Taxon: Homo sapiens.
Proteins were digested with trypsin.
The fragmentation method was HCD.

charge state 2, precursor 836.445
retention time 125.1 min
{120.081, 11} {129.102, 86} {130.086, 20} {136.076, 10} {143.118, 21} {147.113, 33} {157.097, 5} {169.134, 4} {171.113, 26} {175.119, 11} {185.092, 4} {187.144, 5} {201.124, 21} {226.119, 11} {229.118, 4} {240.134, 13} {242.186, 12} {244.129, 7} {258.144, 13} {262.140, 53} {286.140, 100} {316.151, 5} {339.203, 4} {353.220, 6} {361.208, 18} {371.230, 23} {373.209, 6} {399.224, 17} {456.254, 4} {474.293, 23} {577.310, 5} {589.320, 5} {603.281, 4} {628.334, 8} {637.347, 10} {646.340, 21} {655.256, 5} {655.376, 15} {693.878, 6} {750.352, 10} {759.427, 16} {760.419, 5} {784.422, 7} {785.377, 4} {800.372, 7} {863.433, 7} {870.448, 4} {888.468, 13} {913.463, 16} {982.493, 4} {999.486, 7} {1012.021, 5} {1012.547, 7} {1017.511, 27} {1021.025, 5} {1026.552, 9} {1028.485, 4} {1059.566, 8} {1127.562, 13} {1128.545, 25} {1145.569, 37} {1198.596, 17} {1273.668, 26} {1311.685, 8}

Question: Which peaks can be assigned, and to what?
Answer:
147.113 y1
262.140 y2
361.208 y3
474.293 y4
589.320 y5
646.340 y6
759.427 y7
888.468 y8
1017.511 y9
1145.569 y10
1273.668 y11
693.878 y12(2+)
171.113 b2
286.140 b3
399.224 b4
655.376 b6
784.422 b7
913.463 b8
1026.552 b9
1198.596 b11
1311.685 b12
129.102 y1-H2O
130.086 y1-NH3
244.129 y2-H2O
628.334 y6-H2O
1127.562 y10-H2O
1128.545 y10-NH3
143.118 a2
258.144 a3
371.230 a4
201.124 LD-CO internal
229.118 LD internal
242.186 IK internal

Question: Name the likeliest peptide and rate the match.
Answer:
1. GLDIKQEELGDLVDK (secure, 99%)

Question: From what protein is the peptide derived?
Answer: Huntingtin-interacting protein 1 (HIP1, O00291), residues 771 to 785.

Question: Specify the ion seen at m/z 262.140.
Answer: mz=262.140; ion=y2; description=the last 2 residues (DK), charge 1+

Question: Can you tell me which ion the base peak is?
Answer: m/z 286.140 corresponds to b3, i.e. the first 3 residues (GLD), charge 1+.